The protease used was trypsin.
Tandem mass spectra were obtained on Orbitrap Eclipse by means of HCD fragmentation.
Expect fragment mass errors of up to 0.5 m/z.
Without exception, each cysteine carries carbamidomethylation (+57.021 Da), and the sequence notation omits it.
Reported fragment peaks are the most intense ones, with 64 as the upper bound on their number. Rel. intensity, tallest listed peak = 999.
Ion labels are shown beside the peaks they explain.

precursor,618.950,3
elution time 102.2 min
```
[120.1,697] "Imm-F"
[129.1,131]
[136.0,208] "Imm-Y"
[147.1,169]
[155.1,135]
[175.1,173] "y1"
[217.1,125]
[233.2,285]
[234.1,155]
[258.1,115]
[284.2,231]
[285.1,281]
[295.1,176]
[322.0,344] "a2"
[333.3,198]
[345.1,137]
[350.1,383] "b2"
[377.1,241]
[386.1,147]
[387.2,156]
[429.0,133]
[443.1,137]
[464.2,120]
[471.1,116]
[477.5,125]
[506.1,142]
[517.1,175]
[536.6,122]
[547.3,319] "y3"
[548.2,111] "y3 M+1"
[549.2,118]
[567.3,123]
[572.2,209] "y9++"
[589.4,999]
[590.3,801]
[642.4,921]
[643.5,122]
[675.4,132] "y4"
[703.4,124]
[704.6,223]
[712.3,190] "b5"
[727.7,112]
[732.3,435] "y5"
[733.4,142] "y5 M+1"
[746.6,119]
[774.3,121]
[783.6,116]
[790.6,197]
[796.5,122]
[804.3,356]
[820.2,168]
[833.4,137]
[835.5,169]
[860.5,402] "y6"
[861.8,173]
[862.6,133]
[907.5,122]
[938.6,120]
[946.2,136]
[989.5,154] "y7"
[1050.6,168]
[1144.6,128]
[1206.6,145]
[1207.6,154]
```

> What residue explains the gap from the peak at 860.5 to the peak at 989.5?
The difference is 129.0, which corresponds to glutamate (E), residue mass 129.0.

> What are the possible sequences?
{"YWFSQPGEQGQWWR": "near certain"}

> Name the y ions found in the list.
y1, y3, y4, y5, y6, y7 and y9.

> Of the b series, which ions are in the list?
b2 and b5.

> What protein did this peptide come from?
Lipase maturation factor 2 (LMF2, Q9BU23), residues 564 to 577.